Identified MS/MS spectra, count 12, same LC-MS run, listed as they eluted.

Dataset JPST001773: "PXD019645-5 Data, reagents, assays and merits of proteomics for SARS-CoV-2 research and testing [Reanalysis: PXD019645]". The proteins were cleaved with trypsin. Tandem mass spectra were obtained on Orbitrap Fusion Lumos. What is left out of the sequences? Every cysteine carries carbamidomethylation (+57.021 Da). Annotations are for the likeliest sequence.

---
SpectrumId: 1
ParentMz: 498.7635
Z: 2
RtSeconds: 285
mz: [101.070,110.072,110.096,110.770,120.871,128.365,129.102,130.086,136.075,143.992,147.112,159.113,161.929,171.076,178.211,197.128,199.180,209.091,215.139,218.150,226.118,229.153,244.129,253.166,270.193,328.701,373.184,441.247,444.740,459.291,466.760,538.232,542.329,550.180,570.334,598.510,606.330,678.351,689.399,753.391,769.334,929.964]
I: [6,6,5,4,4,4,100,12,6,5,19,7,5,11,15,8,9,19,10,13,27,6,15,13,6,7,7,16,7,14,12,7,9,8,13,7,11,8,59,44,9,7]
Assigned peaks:
147.11,y_1 +K
218.15,y_2 +A
459.29,y_4 +LQ
606.33,y_5 +M[Oxidation]
753.39,y_6 +F
441.25,y_7^2+ +K
244.13,b_2 +DK
538.23,b_4 +FM[Oxidation]
129.10,y_1-H2O
130.09,y_1-NH3
542.33,y_5-CH4SO
689.40,y_6-CH4SO
226.12,b_2-H2O
373.18,b_3-H2O
466.76,parent-CH4SO^2+
101.07,Q immonium
First choice: DKFM[Oxidation]LQAK, 99%
Precursor error: +1.4 ppm
Intensity explained: 64%
Cleavages seen: 6 of 7

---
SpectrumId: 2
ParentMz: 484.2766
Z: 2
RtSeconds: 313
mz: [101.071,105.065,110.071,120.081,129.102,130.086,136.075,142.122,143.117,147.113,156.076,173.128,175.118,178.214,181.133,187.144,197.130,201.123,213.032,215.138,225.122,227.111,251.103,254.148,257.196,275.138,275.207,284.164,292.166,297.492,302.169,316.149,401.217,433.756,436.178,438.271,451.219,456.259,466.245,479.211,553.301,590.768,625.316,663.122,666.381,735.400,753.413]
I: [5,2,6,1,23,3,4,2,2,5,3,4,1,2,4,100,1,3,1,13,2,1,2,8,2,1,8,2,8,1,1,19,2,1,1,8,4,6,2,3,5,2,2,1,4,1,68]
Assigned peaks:
147.11,y_1 +K
275.21,y_2 +K
438.27,y_3 +Y
553.30,y_4 +D
666.38,y_5 +L
753.41,y_6 +S
433.76,y_7^2+ +I
215.14,b_2 +TI
302.17,b_3 +S
129.10,y_1-H2O
130.09,y_1-NH3
257.20,y_2-H2O
735.40,y_6-H2O
197.13,b_2-H2O
284.16,b_3-H2O
187.14,a_2
173.13,internal IS-CO
201.12,internal IS
292.17,internal YK
316.15,internal SLD
479.21,internal SLDY
136.08,Y immonium
First choice: TISLDYKK, 99%
Precursor error: +0.1 ppm
Intensity explained: 81%
Cleavages seen: 7 of 7

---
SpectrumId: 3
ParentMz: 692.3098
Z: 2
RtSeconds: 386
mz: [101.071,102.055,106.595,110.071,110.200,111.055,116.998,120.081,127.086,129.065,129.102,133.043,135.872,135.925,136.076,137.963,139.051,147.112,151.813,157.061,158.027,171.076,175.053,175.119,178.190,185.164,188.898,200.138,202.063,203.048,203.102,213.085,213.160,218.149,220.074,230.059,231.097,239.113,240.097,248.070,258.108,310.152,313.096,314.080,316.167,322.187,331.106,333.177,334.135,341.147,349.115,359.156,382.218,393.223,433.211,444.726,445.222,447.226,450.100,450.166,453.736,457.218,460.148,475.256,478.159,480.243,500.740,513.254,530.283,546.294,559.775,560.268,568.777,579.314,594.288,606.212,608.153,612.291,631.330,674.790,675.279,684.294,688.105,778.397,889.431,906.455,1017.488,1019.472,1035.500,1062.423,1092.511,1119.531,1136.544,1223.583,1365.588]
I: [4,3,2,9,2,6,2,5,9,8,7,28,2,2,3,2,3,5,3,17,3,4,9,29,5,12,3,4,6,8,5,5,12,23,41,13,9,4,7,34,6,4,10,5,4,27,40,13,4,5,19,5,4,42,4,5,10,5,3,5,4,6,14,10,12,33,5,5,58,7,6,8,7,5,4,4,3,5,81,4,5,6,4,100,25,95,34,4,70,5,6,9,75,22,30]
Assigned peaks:
175.12,y_1 +R
322.19,y_2 +F
393.22,y_3 +A
530.28,y_4 +H
631.33,y_5 +T
316.17,y_5^2+
778.40,y_6 +F
906.46,y_7 +Q
453.74,y_7^2+
1035.50,y_8 +E
1136.54,y_9 +T
568.78,y_9^2+
1223.58,y_10 +S
612.29,y_10^2+
248.07,b_2 +CS
349.12,b_3 +T
478.16,b_4 +E
606.21,b_5 +Q
1062.42,b_9
513.25,y_4-NH3
889.43,y_7-NH3
444.73,y_7-H2O^2+
445.22,y_7-NH3^2+
1017.49,y_8-H2O
1119.53,y_9-NH3
559.78,y_9-H2O^2+
560.27,y_9-NH3^2+
230.06,b_2-H2O
331.11,b_3-H2O
460.15,b_4-H2O
133.04,a_1
220.07,a_2
450.17,a_4
203.10,internal TE-CO
213.09,internal TE-H2O
231.10,internal TE
239.11,internal TH
240.10,internal EQ-H2O
258.11,internal EQ
310.15,internal THA
341.15,internal TEQ-H2O
359.16,internal TEQ
457.22,internal FTHA
101.07,Q immonium
102.06,E immonium
110.07,H immonium
120.08,F immonium
First choice: CSTEQFTHAFR, 99%
Precursor error: +0.9 ppm
Intensity explained: 75%
Cleavages seen: 10 of 10

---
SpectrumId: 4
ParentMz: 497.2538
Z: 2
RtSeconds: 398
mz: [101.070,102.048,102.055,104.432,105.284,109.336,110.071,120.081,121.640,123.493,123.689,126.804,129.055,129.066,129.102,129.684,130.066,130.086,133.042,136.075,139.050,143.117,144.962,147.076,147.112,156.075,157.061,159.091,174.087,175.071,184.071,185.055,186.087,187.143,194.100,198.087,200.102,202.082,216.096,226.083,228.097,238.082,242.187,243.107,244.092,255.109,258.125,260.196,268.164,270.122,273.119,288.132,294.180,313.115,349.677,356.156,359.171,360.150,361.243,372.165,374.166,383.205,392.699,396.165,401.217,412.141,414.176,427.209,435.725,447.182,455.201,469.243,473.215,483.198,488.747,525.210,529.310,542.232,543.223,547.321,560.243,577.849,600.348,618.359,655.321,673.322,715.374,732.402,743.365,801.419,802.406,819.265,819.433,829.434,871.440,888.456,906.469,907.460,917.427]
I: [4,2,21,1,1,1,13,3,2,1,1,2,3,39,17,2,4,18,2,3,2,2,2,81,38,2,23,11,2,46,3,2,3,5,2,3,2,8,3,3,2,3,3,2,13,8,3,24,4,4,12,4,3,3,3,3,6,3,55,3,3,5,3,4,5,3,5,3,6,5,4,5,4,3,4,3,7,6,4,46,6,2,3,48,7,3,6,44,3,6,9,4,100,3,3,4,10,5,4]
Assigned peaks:
147.11,y_1 +K
260.20,y_2 +L
361.24,y_3 +T
547.32,y_4 +W
618.36,y_5 +A
732.40,y_6 +N
819.43,y_7 +S
906.47,y_8 +S
175.07,b_2 +SS
447.18,b_5 +SNA
129.10,y_1-H2O
130.09,y_1-NH3
242.19,y_2-H2O
529.31,y_4-H2O
600.35,y_5-H2O
715.37,y_6-NH3
801.42,y_7-H2O
802.41,y_7-NH3
401.22,y_7-H2O^2+
888.46,y_8-H2O
157.06,b_2-H2O
244.09,b_3-H2O
147.08,a_2
174.09,internal SN-CO
184.07,internal SN-H2O
186.09,internal NA
202.08,internal SN
255.11,internal SNA-H2O
258.13,internal AW
270.12,internal WT-H2O
273.12,internal SNA
288.13,internal WT
359.17,internal AWT
360.15,internal SSNA
372.17,internal NAW
473.22,internal NAWT
159.09,W immonium
First choice: SSSNAWTLK, 99%
Precursor error: +0.3 ppm
Intensity explained: 73%
Cleavages seen: 8 of 8

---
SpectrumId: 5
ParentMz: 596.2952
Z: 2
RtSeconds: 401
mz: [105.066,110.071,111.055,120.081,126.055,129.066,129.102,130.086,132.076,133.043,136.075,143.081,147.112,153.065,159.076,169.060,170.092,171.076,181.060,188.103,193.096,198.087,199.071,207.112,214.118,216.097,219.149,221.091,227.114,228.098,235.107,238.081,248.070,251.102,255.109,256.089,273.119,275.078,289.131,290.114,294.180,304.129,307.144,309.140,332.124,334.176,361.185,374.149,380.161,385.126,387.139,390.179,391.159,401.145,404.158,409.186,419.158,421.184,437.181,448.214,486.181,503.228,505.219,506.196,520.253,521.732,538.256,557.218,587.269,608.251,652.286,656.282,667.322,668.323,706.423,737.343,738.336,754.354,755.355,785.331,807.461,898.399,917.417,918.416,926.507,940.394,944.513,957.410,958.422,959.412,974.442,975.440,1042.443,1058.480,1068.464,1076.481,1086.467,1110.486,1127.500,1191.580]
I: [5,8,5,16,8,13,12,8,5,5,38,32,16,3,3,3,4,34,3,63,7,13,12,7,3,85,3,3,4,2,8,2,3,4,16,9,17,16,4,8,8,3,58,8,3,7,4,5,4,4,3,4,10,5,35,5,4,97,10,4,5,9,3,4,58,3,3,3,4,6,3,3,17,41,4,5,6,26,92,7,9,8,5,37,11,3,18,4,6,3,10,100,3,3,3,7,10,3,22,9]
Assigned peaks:
147.11,y_1 +K
294.18,y_2 +F
706.42,y_6
807.46,y_7 +T
944.51,y_8 +H
248.07,b_2 +SC
385.13,b_3 +H
486.18,b_4 +T
557.22,b_5 +A
656.28,b_6 +V
785.33,b_7 +E
898.40,b_8 +L
129.10,y_1-H2O
130.09,y_1-NH3
926.51,y_8-H2O
1191.58,parent
110.07,H immonium
120.08,F immonium
133.04,C(cam) immonium
First choice: SCHTAVELFK, 90%
Precursor error: +0.4 ppm
Intensity explained: 11%
Cleavages seen: 8 of 9

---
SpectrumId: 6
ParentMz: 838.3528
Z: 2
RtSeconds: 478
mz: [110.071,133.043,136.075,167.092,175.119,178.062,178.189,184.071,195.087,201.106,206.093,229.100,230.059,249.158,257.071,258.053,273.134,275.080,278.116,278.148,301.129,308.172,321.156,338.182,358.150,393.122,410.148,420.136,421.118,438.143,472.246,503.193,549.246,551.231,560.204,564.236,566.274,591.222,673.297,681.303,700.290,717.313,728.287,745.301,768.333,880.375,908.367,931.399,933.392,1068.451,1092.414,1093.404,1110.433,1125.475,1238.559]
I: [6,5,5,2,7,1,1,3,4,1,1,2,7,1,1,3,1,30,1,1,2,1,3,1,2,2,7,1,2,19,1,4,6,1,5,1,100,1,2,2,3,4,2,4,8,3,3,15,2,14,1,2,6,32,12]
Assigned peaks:
175.12,y_1 +R
338.18,y_2 +Y
566.27,y_4 +PM
681.30,y_5 +D
768.33,y_6 +S
931.40,y_7 +Y
1068.45,y_8 +H
1125.48,y_9 +G
1238.56,y_10 +L
275.08,b_2 +CN
438.14,b_3 +Y
551.23,b_4 +L
745.30,b_6 +GH
908.37,b_7 +Y
1110.43,b_9 +SD
321.16,y_2-NH3
549.25,y_4-NH3
257.07,b_2-H2O
258.05,b_2-NH3
420.14,b_3-H2O
421.12,b_3-NH3
591.22,b_5-NH3
728.29,b_6-NH3
1092.41,b_9-H2O
1093.40,b_9-NH3
133.04,a_1
410.15,a_3
717.31,a_6
880.38,a_7
167.09,internal GH-CO
195.09,internal GH
201.11,internal PM-CO
229.10,internal PM
273.13,internal HY-CO
301.13,internal HY
308.17,internal LGH
358.15,internal GHY
110.07,H immonium
136.08,Y immonium
First choice: CNYLGHYSDPMYR, 99%
Precursor error: -0.5 ppm
Intensity explained: 90%
Cleavages seen: 10 of 12

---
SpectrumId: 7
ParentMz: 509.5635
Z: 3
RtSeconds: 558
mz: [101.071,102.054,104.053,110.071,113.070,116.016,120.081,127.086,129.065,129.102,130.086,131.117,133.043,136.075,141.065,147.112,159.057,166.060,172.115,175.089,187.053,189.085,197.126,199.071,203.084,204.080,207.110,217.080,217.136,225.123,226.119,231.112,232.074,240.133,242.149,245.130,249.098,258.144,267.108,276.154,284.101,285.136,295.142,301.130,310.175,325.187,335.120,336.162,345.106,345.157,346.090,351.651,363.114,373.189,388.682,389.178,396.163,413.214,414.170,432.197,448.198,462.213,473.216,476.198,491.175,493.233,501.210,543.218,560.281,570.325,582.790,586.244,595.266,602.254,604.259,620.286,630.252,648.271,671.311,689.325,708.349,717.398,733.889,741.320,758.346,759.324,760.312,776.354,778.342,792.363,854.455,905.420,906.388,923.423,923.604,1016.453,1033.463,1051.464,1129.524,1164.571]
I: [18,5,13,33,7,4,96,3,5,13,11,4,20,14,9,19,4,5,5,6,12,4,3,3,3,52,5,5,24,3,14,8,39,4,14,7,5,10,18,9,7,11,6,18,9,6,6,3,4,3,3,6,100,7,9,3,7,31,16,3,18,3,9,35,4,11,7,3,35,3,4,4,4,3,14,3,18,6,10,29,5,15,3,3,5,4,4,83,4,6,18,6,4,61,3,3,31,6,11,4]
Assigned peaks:
147.11,y_1 +K
276.15,y_2 +E
413.21,y_3 +H
207.11,y_3^2+
560.28,y_4 +F
689.33,y_5 +E
776.35,y_6 +S
388.68,y_6^2+
923.42,y_7 +F
462.21,y_7^2+
1164.57,y_9 +LQ
582.79,y_9^2+
232.07,b_2 +CA
363.11,b_3 +M
476.20,b_4 +L
604.26,b_5 +Q
129.10,y_1-H2O
130.09,y_1-NH3
258.14,y_2-H2O
671.31,y_5-H2O
336.16,y_5-H2O^2+
758.35,y_6-H2O
759.32,y_6-NH3
905.42,y_7-H2O
906.39,y_7-NH3
1033.46,y_8-H2O
345.11,b_3-H2O
586.24,b_5-H2O
133.04,a_1
204.08,a_2
335.12,a_3
175.09,internal AM-CO
189.09,internal SE-CO
199.07,internal SE-H2O
203.08,internal AM
217.08,internal SE
217.14,internal ML-CO
242.15,internal LQ
245.13,internal ML
249.10,internal HE-H2O
267.11,internal HE
285.14,internal FH
373.19,internal MLQ
501.21,internal SEFH
543.22,internal EFHE
101.07,Q immonium
102.05,E immonium
104.05,M immonium
110.07,H immonium
120.08,F immonium
First choice: CAMLQFSEFHEK, 99%
Precursor error: -0.5 ppm
Intensity explained: 73%
Cleavages seen: 10 of 11

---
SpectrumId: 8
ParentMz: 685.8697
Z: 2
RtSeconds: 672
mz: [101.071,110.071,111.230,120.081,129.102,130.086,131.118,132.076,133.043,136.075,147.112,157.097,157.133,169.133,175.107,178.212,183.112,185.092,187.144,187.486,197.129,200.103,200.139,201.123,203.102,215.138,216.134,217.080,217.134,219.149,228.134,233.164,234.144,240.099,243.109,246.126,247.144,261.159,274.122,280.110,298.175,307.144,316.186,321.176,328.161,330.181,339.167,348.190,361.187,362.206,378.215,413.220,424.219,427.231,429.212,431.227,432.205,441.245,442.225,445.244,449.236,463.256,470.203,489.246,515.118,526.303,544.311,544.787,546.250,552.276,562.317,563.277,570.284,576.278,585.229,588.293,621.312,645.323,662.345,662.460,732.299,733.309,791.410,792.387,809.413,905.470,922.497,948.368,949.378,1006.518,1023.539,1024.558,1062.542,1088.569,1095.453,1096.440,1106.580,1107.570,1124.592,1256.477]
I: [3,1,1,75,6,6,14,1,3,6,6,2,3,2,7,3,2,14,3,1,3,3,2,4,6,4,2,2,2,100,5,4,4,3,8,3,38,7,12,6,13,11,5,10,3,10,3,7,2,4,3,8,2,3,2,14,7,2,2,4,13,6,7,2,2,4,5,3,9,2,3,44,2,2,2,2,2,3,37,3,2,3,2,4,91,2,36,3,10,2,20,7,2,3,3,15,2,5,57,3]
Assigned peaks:
147.11,y_1 +K
234.14,y_2 +S
321.18,y_3 +S
563.28,y_5 +NQ
662.35,y_6 +V
809.41,y_7 +F
1023.54,y_9 +TL
1124.59,y_10 +T
247.14,b_2 +FV
348.19,b_3 +T
449.24,b_4 +T
562.32,b_5 +L
922.50,b_8 +FVN
129.10,y_1-H2O
130.09,y_1-NH3
216.13,y_2-H2O
432.21,y_4-NH3
546.25,y_5-NH3
645.32,y_6-NH3
791.41,y_7-H2O
792.39,y_7-NH3
1006.52,y_9-NH3
1106.58,y_10-H2O
1107.57,y_10-NH3
330.18,b_3-H2O
431.23,b_4-H2O
544.31,b_5-H2O
905.47,b_8-NH3
219.15,a_2
175.11,internal TT-CO
183.11,internal VT-H2O
185.09,internal TT-H2O
187.14,internal TL-CO
197.13,internal TL-H2O
201.12,internal VT
203.10,internal TT
215.14,internal TL
233.16,internal LF-CO
243.11,internal NQ
261.16,internal LF
298.18,internal TTL-H2O
316.19,internal TTL
361.19,internal FVN
362.21,internal TLF
463.26,internal TTLF
489.25,internal FVNQ
101.07,Q immonium
120.08,F immonium
First choice: FVTTLFVNQSSK, 99%
Precursor error: +0.5 ppm
Intensity explained: 78%
Cleavages seen: 10 of 11

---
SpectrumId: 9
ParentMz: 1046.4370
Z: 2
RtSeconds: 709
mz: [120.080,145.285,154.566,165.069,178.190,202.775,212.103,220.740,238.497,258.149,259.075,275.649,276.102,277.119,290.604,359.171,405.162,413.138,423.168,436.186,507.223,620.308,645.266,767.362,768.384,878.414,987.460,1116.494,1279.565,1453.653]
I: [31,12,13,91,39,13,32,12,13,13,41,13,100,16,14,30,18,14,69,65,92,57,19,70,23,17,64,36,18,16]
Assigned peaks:
436.19,y_3 +CEK
507.22,y_4 +A
620.31,y_5 +L
987.46,y_8 +GYF
1116.49,y_9 +E
1279.57,y_10 +Y
276.10,b_2 +M[Oxidation]Q
423.17,b_3 +F
258.15,y_2-H2O
212.10,b_2-CH4SO
259.08,b_2-NH3
359.17,b_3-CH4SO
405.16,b_3-H2O
277.12,internal FE
120.08,F immonium
First choice: M[Oxidation]QFESSSYEGYFLACEK, 99%
Precursor error: -0.3 ppm
Intensity explained: 64%
Cleavages seen: 8 of 16

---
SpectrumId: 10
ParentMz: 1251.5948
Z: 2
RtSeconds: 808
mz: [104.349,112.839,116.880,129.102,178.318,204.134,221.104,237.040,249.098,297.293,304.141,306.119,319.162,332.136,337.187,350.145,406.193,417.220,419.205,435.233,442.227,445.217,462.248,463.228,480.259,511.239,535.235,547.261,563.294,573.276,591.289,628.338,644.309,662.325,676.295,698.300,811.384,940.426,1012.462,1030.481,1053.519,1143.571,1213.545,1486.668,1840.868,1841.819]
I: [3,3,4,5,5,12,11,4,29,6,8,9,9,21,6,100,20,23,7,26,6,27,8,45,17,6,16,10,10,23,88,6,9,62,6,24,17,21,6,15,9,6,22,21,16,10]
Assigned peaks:
204.13,y_2 +GK
319.16,y_3 +D
406.19,y_4 +S
535.24,y_5 +E
698.30,y_6 +Y
811.38,y_7 +L
940.43,y_8 +E
1053.52,y_9 +L
1213.55,y_10 +C
1486.67,y_13 +SSV
1840.87,y_17
249.10,b_2 +[Gln->pyro-Glu]-QH
350.15,b_3 +T
463.23,b_4 +L
591.29,b_5 +Q
662.33,b_6 +A
129.10,y_1-H2O
332.14,b_3-H2O
445.22,b_4-H2O
573.28,b_5-H2O
644.31,b_6-H2O
221.10,a_2
435.23,a_4
563.29,a_5
442.23,internal PGSIS
480.26,internal HTLQ
First choice: [Gln->pyro-Glu]-QHTLQAPGSISSVCLELYESDGK, 99%
Precursor error: +0.3 ppm
Intensity explained: 81%
Cleavages seen: 15 of 22

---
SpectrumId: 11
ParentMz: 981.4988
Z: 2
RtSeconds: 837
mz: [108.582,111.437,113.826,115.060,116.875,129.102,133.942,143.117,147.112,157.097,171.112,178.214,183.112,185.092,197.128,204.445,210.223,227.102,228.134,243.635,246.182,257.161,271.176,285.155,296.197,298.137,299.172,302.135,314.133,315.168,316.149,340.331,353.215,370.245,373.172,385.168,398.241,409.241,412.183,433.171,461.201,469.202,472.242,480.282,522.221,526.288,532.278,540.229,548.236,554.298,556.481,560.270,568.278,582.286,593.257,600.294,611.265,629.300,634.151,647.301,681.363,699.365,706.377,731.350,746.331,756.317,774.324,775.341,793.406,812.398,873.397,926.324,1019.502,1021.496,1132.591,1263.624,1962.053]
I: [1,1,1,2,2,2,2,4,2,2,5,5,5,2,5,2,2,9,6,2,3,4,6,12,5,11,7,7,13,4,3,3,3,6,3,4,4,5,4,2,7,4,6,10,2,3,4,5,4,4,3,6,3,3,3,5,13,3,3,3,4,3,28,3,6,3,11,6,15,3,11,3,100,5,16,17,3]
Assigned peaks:
147.11,y_1 +K
246.18,y_2 +V
409.24,y_3 +Y
480.28,y_4 +A
706.38,y_6 +PE
793.41,y_7 +S
1019.50,y_9 +PE
1132.59,y_10 +I
1263.62,y_11 +M
228.13,b_3 +GAV
285.16,b_4 +G
398.24,b_5 +L
600.29,b_7 +SD
699.37,b_8 +V
129.10,y_1-H2O
582.29,b_7-H2O
681.36,b_8-H2O
812.40,b_9-H2O
257.16,a_4
370.25,a_5
143.12,internal AV-CO
157.10,internal VG
171.11,internal AV
185.09,internal SP
227.10,internal PE
298.14,internal PEA
302.14,internal SDV
314.13,internal PES
316.15,internal LSD
373.17,internal GLSD
385.17,internal SPEA
433.17,internal SDVM
461.20,internal PEAY
540.23,internal PESPE
560.27,internal PEAYV
611.27,internal PESPEA
First choice: GAVGLSDVMIPESPEAYVK, 99%
Precursor error: +0.7 ppm
Intensity explained: 69%
Cleavages seen: 13 of 18

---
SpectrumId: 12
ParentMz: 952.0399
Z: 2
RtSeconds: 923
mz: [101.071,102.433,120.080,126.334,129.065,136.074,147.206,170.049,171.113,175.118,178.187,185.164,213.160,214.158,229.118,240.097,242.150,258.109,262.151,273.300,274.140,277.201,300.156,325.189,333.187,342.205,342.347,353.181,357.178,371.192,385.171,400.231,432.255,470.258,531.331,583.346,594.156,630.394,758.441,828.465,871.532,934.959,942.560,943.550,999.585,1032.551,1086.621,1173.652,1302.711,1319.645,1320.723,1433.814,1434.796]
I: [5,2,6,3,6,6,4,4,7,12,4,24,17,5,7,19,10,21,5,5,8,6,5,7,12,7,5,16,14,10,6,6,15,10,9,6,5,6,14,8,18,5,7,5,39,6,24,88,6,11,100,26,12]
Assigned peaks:
175.12,y_1 +R
262.15,y_2 +S
333.19,y_3 +A
432.26,y_4 +V
531.33,y_5 +V
630.39,y_6 +V
758.44,y_7 +Q
871.53,y_8 +I
942.56,y_9 +A
999.59,y_10 +G
1086.62,y_11 +S
1173.65,y_12 +S
1320.72,y_13 +F
1433.81,y_14 +L
213.16,b_2 +LV
342.21,b_3 +E
470.26,b_4 +Q
583.35,b_5 +L
1032.55,b_10
1302.71,y_13-H2O
185.16,a_2
129.07,internal GA
171.11,internal VA
229.12,internal VE
240.10,internal EQ-H2O
242.15,internal QL
258.11,internal EQ
353.18,internal EQL-H2O
357.18,internal VEQ
371.19,internal EQL
101.07,Q immonium
120.08,F immonium
First choice: LVEQLFSSGAIQVVVASR, 99%
Precursor error: +4.1 ppm
Intensity explained: 82%
Cleavages seen: 16 of 17